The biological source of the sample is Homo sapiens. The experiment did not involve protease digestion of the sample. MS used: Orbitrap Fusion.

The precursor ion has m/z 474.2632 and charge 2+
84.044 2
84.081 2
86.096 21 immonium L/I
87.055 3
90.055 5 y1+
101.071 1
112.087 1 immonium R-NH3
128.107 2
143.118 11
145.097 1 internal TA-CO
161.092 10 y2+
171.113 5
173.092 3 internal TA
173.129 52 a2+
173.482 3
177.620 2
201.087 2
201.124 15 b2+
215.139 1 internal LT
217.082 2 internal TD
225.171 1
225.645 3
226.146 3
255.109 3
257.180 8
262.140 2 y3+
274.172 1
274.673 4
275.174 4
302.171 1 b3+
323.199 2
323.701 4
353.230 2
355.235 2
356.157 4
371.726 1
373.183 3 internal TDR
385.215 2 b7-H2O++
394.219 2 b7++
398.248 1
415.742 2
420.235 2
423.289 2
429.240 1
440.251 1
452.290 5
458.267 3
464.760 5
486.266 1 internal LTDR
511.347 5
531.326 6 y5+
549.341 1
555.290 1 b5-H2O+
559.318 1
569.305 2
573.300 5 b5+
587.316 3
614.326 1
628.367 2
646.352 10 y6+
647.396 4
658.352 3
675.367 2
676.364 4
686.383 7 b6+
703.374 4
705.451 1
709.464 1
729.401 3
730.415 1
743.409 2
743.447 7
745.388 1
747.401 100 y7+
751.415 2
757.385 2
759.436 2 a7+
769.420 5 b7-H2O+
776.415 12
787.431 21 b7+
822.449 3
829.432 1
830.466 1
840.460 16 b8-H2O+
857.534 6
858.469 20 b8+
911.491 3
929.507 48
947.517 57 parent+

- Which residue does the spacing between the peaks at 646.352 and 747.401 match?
  The peaks are 101.049 apart, matching threonine (T) with residue mass 101.048.

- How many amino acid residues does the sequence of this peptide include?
  Residues: 9.

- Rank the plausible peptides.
  SLTDRITAA
Match confidence: confident, 99%

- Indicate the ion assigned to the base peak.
  The ion observed at m/z 747.401 is y7+. It represents the last 7 residues (TDRITAA), charge 1+.

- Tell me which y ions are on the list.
  y1, y2, y3, y5, y6 and y7.

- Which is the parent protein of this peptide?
  Phosphatidylinositol-binding clathrin assembly protein (PICALM, Q13492), residues 5 to 13.

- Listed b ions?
  b2, b3, b5, b6, b7 and b8.